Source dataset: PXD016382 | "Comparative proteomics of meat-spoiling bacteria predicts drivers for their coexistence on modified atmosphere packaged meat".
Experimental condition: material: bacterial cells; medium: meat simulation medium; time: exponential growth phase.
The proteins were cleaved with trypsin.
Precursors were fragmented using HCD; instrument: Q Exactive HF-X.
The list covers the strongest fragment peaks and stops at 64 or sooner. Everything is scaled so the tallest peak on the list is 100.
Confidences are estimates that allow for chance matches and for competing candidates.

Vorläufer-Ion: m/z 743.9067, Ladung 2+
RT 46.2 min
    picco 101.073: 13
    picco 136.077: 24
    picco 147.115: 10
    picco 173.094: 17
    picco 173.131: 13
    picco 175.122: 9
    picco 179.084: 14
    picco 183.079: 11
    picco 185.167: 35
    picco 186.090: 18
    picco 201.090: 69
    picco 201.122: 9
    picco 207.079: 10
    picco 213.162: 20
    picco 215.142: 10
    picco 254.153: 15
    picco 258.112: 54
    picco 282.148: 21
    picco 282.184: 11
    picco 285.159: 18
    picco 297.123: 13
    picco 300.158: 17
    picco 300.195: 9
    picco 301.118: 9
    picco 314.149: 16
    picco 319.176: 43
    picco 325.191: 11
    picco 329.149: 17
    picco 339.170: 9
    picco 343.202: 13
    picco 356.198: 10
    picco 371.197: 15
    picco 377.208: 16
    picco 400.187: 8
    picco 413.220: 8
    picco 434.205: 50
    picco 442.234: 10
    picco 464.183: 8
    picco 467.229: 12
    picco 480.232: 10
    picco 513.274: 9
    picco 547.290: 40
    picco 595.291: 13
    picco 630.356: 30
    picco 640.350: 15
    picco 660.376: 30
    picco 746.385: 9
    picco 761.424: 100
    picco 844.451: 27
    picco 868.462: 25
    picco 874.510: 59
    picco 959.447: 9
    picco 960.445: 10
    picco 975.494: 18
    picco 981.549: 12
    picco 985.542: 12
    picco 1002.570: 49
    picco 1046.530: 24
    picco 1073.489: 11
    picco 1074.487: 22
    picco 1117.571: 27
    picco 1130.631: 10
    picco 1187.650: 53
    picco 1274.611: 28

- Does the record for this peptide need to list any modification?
  No, none.

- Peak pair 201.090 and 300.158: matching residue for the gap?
  The peaks are 99.068 apart, matching valine (V) with residue mass 99.068.

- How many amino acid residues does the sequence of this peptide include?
  The peptide has 14 residues.

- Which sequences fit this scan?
  1. EAVGQQITLIDSGR	99%

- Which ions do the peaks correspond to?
  imm Q (101.07), a2 (173.09), y1 (175.12), b2-H2O (183.08), internal GQ (186.09), b2 (201.09), internal IT (215.14), b3-H2O (282.15), internal VGQ (285.16), b3 (300.16), internal GQQ (314.15), y3 (319.18), internal QIT-H2O (325.19), b4-H2O (339.17), internal QIT (343.20), internal AVGQ (356.20), internal VGQQ (413.22), y4 (434.21), b5-H2O (467.23), y5 (547.29), b6-H2O (595.29), y6 (660.38), y7 (761.42), y8 (874.51), y9-NH3 (985.54), y9 (1002.57), y10 (1130.63), y11 (1187.65)

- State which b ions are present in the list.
  b2 and b3.

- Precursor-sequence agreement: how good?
  m/z calculated: 743.8966. Resulting error: +13.5 ppm.

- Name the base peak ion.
  For m/z 761.424, the assignment is y7: the last 7 residues (TLIDSGR), charge 1+.